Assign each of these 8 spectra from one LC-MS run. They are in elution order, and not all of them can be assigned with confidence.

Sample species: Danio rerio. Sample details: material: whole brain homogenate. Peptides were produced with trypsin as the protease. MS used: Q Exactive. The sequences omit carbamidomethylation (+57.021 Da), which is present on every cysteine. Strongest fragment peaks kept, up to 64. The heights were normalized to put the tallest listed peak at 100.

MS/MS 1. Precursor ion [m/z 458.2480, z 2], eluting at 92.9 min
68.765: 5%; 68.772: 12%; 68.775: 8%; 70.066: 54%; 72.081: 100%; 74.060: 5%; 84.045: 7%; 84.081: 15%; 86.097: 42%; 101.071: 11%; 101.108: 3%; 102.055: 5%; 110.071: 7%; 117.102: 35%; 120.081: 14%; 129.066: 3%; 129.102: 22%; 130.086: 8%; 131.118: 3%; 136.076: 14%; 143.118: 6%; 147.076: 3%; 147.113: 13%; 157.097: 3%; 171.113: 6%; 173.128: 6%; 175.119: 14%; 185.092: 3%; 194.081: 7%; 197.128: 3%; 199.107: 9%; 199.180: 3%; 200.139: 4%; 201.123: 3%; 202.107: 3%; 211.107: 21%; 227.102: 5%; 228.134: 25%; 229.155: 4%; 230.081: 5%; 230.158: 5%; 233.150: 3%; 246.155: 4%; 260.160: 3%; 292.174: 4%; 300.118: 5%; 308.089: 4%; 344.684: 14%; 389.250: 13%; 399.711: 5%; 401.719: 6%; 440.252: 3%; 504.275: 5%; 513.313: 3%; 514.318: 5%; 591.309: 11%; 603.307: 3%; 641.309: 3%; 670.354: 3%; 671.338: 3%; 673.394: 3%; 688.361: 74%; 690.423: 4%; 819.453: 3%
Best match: VQPSDITR
Estimated probability: 99%
Identified fragments:
70.066	Imm-P
72.081	Imm-V
74.060	Imm-T
84.045	Imm-Q-NH3
86.097	Imm-L/I
101.071	Imm-Q
157.097	int(PS-CO)
175.119	y1
185.092	int(PS)
200.139	a2
211.107	b2-NH3
228.134	b2
300.118	int(PSD)
344.684	y6(2+)
389.250	y3
399.711	y7-H2O(2+)
504.275	y4
591.309	y5
670.354	y6-H2O
671.338	y6-NH3
688.361	y6

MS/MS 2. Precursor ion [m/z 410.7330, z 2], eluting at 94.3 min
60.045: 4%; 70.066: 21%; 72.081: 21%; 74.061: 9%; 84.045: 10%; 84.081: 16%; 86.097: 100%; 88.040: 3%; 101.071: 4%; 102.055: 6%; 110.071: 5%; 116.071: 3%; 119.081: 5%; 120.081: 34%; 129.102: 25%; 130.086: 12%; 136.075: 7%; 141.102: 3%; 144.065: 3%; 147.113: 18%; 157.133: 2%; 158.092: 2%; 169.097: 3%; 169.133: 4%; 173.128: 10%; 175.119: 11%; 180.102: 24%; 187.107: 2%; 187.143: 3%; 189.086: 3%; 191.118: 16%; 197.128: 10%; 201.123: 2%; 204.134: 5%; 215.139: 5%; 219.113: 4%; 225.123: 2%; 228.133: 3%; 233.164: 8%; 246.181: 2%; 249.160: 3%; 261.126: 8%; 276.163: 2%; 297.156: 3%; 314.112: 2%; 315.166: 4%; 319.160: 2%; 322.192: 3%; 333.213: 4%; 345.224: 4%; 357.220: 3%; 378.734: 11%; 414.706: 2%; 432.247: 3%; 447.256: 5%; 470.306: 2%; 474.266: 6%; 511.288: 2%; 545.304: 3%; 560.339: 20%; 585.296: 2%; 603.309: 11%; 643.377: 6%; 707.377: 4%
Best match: LM(ox)INSVK
Estimated probability: 99%
Identified fragments:
60.045	Imm-S
72.081	Imm-V
84.081	Imm-K-NH3
86.097	Imm-L/I
129.102	y1-H2O
130.086	y1-NH3
147.113	y1
197.128	b2-CH4SO
246.181	y2
261.126	b2
297.156	int(INS-H2O)
315.166	int(INS)
333.213	y3
378.734	parent-CH4SO(2+)
447.256	y4
511.288	b5-CH4SO
560.339	y5
643.377	y6-CH4SO
707.377	y6

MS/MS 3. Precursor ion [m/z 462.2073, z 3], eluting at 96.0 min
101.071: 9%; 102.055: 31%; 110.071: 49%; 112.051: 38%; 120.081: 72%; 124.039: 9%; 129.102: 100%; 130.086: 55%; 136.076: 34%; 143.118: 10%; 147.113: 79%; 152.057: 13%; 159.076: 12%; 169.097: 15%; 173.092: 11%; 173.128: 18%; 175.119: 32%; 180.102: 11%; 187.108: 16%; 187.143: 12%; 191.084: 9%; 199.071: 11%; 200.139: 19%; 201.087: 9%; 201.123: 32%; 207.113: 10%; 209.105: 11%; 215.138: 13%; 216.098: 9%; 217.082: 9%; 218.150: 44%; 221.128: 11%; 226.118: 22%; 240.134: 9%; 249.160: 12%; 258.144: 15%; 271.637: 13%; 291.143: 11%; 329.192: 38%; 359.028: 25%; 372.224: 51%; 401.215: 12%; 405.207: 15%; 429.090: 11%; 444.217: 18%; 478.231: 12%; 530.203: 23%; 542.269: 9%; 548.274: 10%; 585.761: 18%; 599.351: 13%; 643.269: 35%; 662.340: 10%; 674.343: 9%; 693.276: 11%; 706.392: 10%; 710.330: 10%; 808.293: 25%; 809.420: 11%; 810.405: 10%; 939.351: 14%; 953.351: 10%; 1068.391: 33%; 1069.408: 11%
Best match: VDEERYDMEAK
Estimated probability: 99%
Identified fragments:
102.055	Imm-E
129.102	y1-H2O
130.086	y1-NH3
136.076	Imm-Y
147.113	y1
187.108	a2
200.139	y2-H2O
201.123	y2-NH3
218.150	y2
478.231	y4
585.761	y9(2+)
643.269	y10(2+)

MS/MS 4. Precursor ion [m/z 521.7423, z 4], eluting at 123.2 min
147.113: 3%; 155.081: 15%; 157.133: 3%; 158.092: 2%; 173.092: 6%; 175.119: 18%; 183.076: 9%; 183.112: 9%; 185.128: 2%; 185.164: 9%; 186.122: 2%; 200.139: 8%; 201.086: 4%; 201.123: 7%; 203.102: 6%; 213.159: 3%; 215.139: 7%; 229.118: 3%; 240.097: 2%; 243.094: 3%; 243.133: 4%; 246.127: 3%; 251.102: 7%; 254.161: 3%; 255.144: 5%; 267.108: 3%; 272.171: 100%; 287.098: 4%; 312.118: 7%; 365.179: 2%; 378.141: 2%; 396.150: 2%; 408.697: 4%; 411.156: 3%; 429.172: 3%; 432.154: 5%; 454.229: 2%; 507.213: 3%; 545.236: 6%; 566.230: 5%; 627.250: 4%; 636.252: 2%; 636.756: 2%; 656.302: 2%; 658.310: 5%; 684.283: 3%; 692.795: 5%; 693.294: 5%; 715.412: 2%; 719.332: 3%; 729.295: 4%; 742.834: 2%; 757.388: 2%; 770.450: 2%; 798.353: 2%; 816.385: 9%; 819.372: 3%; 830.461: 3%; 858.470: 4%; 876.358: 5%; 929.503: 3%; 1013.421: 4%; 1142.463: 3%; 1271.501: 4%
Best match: EAEVIEEHFYHQQGDPR
Estimated probability: 60%
Identified fragments:
158.092	y1-NH3
173.092	a2
175.119	y1
183.076	b2-H2O
185.164	int(VI-CO)
201.086	b2
201.123	int(EV-CO)
213.159	int(VI)
215.139	int(IE-CO)
229.118	int(EV)
243.133	int(IE)
254.161	y2-H2O
255.144	y2-NH3
267.108	int(EH)
272.171	y2
312.118	b3-H2O
378.141	int(EEH-H2O)
396.150	int(EEH)
429.172	int(QQGD)
819.372	y7-H2O

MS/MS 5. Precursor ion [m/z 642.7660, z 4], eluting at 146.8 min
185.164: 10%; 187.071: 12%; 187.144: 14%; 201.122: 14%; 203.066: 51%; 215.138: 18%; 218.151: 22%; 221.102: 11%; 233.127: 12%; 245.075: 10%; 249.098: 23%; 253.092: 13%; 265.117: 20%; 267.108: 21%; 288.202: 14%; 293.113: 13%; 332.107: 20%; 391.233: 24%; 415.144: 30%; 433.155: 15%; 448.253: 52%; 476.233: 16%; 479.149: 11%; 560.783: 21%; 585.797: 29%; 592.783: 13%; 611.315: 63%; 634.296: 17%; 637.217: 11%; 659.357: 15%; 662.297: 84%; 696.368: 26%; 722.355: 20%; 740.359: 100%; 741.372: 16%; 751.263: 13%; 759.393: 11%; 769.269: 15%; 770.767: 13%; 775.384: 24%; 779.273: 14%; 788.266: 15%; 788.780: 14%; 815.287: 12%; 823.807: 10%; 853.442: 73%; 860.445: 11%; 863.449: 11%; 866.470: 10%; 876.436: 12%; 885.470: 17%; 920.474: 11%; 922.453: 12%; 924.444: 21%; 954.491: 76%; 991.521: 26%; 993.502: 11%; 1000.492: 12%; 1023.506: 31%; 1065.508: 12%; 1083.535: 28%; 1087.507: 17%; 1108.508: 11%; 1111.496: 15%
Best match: EHDDGTNFEYDHDAFLGEEEAK
Estimated probability: 90%
Identified fragments:
201.122	y2-NH3
218.151	y2
249.098	b2-H2O
267.108	b2
476.233	y4
479.149	b4-H2O
637.217	b6-H2O
662.297	y6
751.263	b7-H2O
769.269	b7
775.384	y7
779.273	b13-H2O(2+)
815.287	b14-NH3(2+)
823.807	b14(2+)
922.453	y8
993.502	y9
1108.508	y10
Probably mixed in: SDETIEYGPFK/2 at m/z 643.30, with b2 203.066, b3 332.107, y3 391.233, b4 433.155, y4 448.253, y5 611.315, y6 740.359, y7 853.442, y8 954.491, y9 1083.535

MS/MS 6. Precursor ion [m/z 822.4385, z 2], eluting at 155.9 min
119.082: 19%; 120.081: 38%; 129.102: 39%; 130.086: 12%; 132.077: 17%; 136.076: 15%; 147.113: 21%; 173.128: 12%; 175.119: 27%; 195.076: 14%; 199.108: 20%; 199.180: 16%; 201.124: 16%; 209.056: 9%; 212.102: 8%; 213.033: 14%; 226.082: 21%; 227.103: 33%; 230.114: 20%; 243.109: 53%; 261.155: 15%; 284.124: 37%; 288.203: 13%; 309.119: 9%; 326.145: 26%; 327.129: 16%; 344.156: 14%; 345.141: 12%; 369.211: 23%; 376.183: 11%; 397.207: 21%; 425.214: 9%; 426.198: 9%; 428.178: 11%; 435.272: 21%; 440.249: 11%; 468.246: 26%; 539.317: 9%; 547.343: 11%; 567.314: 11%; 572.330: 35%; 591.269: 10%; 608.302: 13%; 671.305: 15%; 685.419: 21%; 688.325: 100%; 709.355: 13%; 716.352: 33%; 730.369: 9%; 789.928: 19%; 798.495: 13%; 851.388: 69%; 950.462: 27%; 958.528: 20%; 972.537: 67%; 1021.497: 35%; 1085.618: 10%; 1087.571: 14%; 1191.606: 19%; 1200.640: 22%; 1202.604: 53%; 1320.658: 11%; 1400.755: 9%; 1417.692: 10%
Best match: LLPEGLAVYPSQDNK
Estimated probability: 99%
Identified fragments:
129.102	y1-H2O
130.086	y1-NH3
136.076	Imm-Y
147.113	y1
199.180	a2
261.155	y2
284.124	int(PEG)
376.183	y3
397.207	int(LPEG)
426.198	y7(2+)
428.178	int(PSQD)
468.246	int(PEGLA)
567.314	int(PEGLAV)
591.269	y5
671.305	y6-NH3
688.325	y6
709.355	y13(2+)
851.388	y7
950.462	y8
1021.497	y9
1191.606	y11
1320.658	y12
1417.692	y13

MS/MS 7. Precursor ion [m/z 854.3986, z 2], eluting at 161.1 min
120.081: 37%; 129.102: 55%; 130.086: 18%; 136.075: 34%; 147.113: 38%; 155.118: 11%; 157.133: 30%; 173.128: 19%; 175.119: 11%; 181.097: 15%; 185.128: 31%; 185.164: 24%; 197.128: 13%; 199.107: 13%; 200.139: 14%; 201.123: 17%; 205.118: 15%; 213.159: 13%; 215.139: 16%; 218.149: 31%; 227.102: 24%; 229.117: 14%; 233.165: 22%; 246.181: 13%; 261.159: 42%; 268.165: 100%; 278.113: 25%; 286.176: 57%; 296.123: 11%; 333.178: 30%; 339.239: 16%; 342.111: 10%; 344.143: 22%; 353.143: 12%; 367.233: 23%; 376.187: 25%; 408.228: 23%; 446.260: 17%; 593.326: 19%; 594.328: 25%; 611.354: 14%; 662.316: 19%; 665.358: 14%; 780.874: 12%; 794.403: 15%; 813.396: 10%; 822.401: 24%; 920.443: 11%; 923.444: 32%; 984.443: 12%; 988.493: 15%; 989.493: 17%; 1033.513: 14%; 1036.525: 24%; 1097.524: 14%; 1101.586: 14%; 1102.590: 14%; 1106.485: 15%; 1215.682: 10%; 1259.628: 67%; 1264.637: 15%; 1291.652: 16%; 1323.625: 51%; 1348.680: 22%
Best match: M(ox)PDGPSALEEAYNAVK
Estimated probability: 99%
Identified fragments:
129.102	y1-H2O
130.086	y1-NH3
136.075	Imm-Y
147.113	y1
181.097	b2-CH4SO
246.181	y2
296.123	b3-CH4SO
342.111	b3-H2O
353.143	b4-CH4SO
594.328	y5
665.358	y6
780.874	y15(2+)
794.403	y7
822.401	parent-CH4SO(2+)
923.444	y8
1036.525	y9
1291.652	y12
1348.680	y13
Probably mixed in: ALTVPELTQQM(ox)FDAK/2 at m/z 854.43, with b2 185.128, y2 218.149, b3 286.176, y3 333.178, y8 984.443, y9 1097.524, y11 1323.625

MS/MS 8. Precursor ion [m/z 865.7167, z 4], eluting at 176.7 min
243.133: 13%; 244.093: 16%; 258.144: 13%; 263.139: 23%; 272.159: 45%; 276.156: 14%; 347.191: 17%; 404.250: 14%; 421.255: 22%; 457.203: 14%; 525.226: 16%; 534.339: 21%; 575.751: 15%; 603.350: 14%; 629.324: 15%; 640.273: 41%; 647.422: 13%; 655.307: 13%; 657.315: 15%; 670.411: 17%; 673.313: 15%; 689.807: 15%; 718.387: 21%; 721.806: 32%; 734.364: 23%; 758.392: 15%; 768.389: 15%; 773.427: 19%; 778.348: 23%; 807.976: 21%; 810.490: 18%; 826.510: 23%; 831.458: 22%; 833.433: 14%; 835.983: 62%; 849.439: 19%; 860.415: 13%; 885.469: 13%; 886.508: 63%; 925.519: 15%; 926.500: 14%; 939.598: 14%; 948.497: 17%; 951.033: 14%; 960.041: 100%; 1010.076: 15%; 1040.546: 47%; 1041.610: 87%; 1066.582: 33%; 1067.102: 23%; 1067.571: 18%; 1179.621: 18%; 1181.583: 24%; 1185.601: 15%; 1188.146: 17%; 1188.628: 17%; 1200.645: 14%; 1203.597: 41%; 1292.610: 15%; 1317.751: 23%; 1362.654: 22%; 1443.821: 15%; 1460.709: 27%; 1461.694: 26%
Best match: SIAAGGTDIVTVDGANVFTGGLNNYLLRPIIAEK
Estimated probability: 90%
Identified fragments:
244.093	int(DGA)
258.144	y2-H2O
272.159	b3
276.156	y2
347.191	y3
655.307	b8-H2O
670.411	y6
673.313	b8
768.389	b9-H2O
826.510	y7
835.983	y15(2+)
885.469	b10
886.508	y16(2+)
939.598	y8
951.033	y17-H2O(2+)
960.041	y17(2+)
1066.582	y19(2+)
1067.571	b12-H2O
1179.621	y22-NH3(2+)
1188.146	y22(2+)
1443.821	y12